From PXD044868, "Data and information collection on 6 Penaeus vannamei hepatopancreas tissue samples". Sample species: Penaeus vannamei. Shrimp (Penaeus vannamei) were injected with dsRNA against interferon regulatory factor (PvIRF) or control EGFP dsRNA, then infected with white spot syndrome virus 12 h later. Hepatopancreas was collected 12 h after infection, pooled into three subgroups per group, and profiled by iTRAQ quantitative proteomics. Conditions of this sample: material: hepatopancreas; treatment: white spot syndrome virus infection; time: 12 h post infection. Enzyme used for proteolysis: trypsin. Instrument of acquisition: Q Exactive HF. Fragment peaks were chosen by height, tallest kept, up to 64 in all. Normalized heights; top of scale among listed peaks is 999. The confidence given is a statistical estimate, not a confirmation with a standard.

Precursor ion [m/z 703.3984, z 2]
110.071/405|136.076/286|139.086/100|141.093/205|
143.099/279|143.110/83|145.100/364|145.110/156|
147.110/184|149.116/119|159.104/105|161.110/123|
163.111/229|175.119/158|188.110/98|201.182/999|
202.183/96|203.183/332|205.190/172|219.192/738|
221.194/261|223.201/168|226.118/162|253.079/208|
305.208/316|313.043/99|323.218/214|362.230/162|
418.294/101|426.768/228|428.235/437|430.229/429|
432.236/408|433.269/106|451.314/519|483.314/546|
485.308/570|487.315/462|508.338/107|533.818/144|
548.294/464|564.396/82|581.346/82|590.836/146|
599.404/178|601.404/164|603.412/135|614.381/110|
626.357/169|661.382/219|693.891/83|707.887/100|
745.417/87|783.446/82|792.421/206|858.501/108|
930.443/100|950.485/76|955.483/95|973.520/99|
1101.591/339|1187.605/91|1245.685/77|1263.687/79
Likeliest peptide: [+304.2054]-GADIMYK[+304.2054]
Match probability: 99%
Modifications: an iTRAQ 8-plex tag on the N-terminus and an iTRAQ 8-plex tag on K7; Monoisotopic mass: 1404.7896 Da; Precursor mass error: -5.3 ppm; Explained intensity: 19%; Backbone bonds with an ion: 6 of 6; Protein match: ADP/ATP translocase (LVANT2, G1FEX1); Species: Penaeus vannamei; Observed mass: 1404.782 Da
Identified fragments:
451.314	y1+
548.294	b3+
305.208	cleaved tag
136.076	imm. Y
661.382	b4+
792.421	b5+
362.230	b1+
614.381	y2+
858.501	y4+
433.269	b2+
973.520	y5+
955.483	b6+
745.417	y3+